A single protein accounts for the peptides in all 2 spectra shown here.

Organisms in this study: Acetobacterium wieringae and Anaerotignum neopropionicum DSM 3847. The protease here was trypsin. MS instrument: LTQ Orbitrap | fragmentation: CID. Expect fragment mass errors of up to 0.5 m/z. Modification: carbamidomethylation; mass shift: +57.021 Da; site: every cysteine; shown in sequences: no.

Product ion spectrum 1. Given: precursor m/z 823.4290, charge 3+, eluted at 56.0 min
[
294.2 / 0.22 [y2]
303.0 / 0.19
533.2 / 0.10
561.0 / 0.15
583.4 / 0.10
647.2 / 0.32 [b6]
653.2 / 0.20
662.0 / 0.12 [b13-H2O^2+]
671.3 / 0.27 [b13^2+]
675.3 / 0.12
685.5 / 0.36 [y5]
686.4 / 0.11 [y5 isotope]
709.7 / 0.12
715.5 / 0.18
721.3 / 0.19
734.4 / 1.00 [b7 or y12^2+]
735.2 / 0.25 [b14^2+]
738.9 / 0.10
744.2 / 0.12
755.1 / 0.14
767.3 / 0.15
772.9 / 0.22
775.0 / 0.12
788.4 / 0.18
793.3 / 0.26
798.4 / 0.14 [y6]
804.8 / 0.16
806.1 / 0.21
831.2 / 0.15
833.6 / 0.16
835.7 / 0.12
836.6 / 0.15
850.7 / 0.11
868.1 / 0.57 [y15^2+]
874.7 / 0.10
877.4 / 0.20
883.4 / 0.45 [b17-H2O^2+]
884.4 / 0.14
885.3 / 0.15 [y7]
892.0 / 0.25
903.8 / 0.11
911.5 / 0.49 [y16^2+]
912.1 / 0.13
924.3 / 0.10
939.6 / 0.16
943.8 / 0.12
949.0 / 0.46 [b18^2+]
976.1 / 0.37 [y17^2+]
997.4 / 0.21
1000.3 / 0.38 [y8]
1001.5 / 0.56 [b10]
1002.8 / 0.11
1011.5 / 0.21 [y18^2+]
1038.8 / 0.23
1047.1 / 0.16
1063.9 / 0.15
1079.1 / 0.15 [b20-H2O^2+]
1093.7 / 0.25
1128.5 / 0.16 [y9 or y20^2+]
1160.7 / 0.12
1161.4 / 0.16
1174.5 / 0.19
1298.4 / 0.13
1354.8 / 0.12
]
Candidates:
1. VLAYAESPGLPELQDSIIDYFK	99%

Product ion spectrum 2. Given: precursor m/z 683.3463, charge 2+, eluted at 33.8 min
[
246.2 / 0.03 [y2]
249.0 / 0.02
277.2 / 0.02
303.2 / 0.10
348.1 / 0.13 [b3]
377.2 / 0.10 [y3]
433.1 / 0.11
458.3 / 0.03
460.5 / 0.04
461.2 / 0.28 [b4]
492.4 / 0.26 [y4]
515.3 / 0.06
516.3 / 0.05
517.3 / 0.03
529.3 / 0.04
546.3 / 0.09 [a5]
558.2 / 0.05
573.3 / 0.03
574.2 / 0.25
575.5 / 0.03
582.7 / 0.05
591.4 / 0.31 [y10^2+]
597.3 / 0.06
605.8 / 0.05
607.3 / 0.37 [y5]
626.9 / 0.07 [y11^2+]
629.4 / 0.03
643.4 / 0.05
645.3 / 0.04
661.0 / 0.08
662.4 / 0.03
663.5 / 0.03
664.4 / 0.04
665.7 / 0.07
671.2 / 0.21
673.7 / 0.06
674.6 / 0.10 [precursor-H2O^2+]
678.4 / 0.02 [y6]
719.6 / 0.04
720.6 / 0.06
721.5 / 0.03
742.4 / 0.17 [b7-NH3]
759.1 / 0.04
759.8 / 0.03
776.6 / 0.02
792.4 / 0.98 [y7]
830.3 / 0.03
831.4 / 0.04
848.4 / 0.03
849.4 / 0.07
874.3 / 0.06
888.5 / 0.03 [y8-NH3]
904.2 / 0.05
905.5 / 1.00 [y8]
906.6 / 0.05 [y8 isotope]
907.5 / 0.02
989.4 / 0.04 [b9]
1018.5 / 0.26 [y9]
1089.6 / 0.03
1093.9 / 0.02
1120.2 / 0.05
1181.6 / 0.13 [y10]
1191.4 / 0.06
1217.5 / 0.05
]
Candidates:
1. IAYILNADDMAR	99%

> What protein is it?
Aminotransferase (CLNEO_23410, A0A136WD18, Anaerotignum neopropionicum).

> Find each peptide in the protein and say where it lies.
VLAYAESPGLPELQDSIIDYFK (59-80), IAYILNADDMAR (370-381).

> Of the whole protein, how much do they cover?
They cover 34 of 399 residues (9%).